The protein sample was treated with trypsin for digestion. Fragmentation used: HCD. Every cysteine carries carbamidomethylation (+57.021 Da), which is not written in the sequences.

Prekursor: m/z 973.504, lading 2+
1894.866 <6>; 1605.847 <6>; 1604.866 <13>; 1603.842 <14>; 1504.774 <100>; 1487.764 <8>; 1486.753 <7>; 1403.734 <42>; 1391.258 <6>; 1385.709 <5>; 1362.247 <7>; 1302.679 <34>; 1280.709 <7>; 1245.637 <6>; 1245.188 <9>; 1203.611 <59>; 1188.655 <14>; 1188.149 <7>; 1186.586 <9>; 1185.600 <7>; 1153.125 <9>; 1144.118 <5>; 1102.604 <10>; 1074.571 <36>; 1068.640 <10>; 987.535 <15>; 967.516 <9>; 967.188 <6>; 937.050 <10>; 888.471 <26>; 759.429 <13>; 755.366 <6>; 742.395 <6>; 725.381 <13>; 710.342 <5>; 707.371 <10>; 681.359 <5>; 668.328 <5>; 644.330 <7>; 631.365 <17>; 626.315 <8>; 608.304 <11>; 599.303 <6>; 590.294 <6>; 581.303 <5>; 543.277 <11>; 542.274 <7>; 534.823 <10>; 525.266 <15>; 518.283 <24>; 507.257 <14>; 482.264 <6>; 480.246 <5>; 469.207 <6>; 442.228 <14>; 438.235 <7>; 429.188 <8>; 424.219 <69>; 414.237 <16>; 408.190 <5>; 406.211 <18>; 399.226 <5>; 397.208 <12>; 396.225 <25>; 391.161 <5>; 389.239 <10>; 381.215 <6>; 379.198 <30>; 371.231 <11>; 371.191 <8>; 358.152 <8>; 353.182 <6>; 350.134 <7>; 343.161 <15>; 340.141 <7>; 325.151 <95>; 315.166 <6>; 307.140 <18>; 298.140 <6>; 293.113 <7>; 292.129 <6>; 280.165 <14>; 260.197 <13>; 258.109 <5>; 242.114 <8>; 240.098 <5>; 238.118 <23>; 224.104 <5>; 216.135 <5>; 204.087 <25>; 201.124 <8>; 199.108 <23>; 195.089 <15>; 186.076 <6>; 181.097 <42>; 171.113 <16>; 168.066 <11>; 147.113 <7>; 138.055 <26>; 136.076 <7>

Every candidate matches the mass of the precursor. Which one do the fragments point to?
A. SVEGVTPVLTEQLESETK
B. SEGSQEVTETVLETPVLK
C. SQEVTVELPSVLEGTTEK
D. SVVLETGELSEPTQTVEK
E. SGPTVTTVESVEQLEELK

Option E.

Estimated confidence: very strong
Fragment annotation: 147.113 (y1); 260.197 (y2); 389.239 (y3); 518.283 (y4); 631.365 (y5); 759.429 (y6); 888.471 (y7); 987.535 (y8); 1074.571 (y9); 1203.611 (y10); 1302.679 (y11); 1403.734 (y12); 1504.774 (y13); 1603.842 (y14); 242.114 (b3); 343.161 (b4); 442.228 (b5); 543.277 (b6); 644.330 (b7); 371.231 (y3-H2O); 742.395 (y6-NH3); 1185.600 (y10-H2O); 1186.586 (y10-NH3); 1385.709 (y12-H2O); 1486.753 (y13-H2O); 224.104 (b3-H2O); 325.151 (b4-H2O); 424.219 (b5-H2O); 525.266 (b6-H2O); 626.315 (b7-H2O); 725.381 (b8-H2O); 315.166 (a4); 414.237 (a5); 171.113 (int PT-CO); 181.097 (int PT-H2O); 199.108 (int PT); 201.124 (int TV); 240.098 (int EQ-H2O); 258.109 (int EQ); 353.182 (int EQL-H2O); 371.191 (int EQL); 399.226 (int PTVT); 1487.764 (y13-H2O isotope)